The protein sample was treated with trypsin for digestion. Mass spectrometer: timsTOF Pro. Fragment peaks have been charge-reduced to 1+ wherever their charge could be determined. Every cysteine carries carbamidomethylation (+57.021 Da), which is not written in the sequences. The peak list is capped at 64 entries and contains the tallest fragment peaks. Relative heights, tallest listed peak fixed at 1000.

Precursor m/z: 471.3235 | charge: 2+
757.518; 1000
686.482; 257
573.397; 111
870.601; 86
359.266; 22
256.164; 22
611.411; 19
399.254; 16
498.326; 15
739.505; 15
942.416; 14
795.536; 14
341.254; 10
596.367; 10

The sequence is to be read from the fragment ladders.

Precursor m/z 471.3235, charge 2+, neutral mass 940.632 Da.

y series, read from the C-terminus, beginning at water plus a proton (19.018):
y ion 359.266: +340.248 = a gap, left open
y ion 573.397: +214.131 = a gap that may be L/I + T (this step gives no order)
y ion 686.482: +113.085 = L/I
y ion 757.518: +71.036 = A
y ion 870.601: +113.083 = L/I
From the end of the y ladder to the whole peptide (MH+): 71.04 = A

From a start of one proton (1.007), the b ions read from the N-terminal end:
b ion 256.164: +255.157 = a gap that may be R + V (this step gives no order)
b ion 795.536: +539.372 = a gap, left open
Beyond the last b ion, up to the whole peptide (MH+, less water): 128.09 = K

Given the precursor mass, the b ion at 795.536 and the y ion at 359.266 break bonds that are 212.15 apart: a gap that may be L/I + V (this step gives no order)

Combined: ALAL[gap 214.131][gap 212.15]K. These steps give only the mass of each gap. L stands for leucine or isoleucine, which have the same mass.

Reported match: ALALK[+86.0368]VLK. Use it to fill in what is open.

The gap of 214.131 is K[+86.0368], calculated 214.132.
The gap of 212.15 is VL, calculated 212.152.
The whole peptide comes to 940.632 Da, against 940.632 measured.

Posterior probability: 90%
Peaks accounted for:
359.266	y3+
573.397	y4+
686.482	y5+
757.518	y6+
870.601	y7+
256.164	b3+
795.536	b7+
341.254	y3-H2O+
498.326	internal-ALK[+86.0368]V